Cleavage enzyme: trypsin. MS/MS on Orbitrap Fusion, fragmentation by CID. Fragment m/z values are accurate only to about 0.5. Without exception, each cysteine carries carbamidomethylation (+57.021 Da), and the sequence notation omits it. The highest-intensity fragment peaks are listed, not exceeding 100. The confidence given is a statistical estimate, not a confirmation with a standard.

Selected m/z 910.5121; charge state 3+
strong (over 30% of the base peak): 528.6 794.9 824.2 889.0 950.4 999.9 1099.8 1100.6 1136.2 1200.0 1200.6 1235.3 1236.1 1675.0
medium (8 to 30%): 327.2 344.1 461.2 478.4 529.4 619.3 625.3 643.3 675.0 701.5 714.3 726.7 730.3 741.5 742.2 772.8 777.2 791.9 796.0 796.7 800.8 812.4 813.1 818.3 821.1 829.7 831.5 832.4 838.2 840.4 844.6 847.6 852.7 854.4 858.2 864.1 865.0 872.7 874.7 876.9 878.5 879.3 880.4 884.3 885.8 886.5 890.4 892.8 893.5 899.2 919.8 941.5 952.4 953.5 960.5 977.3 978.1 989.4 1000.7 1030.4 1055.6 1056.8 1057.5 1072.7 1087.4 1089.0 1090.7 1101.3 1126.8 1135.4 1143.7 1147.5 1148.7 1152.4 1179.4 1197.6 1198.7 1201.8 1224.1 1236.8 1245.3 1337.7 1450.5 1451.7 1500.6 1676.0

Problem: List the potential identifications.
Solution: FLAEASLVEQPFVKDPEVKVGDLAK
ID confidence: confident

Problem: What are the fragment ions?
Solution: b4 461.2; y10^2+ 528.6; b6 619.3; y7 730.3; y23^3+ 824.2; y8 829.7; b8 831.5; y16^2+ 885.8; b16^2+ 886.5; y17^2+ 950.4; b9 960.5; y18^2+ 999.9; y10 1055.6; y20^2+ 1099.8; y21^2+ 1135.4; y22^2+ 1200.0; y23^2+ 1235.3; b15 1675.0; b15 isotope 1676.0

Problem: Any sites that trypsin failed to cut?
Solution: Cleavage was missed after K14 and K19, for a total of 2.

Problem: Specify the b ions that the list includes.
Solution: b4, b6, b8, b9, b15 and b16.

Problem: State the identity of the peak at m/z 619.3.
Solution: m/z 619.3 is assigned as b6, that is, the first 6 residues (FLAEAS), charge 1+.